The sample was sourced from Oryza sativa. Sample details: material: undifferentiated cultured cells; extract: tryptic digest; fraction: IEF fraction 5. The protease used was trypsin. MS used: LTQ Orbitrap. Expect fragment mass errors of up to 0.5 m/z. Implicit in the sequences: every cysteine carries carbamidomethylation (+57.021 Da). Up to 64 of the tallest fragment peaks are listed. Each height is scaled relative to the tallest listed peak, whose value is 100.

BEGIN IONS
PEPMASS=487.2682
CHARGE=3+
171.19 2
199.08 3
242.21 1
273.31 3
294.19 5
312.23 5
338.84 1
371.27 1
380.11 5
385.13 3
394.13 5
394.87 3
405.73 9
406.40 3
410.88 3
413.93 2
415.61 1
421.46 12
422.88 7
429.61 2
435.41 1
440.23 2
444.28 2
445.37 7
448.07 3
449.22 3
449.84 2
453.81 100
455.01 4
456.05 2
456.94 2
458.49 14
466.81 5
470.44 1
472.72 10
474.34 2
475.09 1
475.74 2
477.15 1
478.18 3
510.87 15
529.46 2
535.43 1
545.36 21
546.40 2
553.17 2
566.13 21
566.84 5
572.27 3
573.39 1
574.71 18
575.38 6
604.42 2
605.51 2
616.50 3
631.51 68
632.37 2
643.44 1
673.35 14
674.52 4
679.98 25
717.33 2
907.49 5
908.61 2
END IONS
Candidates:
- TPLQLPHGAPCIR (almost certain, 99%)
PTMs: only the fixed ones
Monoisotopic mass: 1458.7766 Da
Mass error: +4.3 ppm
Explained intensity: 72%
Bond coverage: 9 of 12
Observed mass: 1458.783 Da
Explained peaks: 199.08 b2, 273.31 y4++, 294.19 b3-H2O, 312.23 b3, 405.73 y7++, 421.46 y11+++, 422.88 b8++, 440.23 b4, 453.81 y12+++, 458.49 b9++, 510.87 y9++, 545.36 y4, 546.40 y4 isotope, 574.71 y10++, 616.50 y5, 631.51 y11++, 673.35 y6, 674.52 y6 isotope, 679.98 y12++, 907.49 y8, 908.61 y8 isotope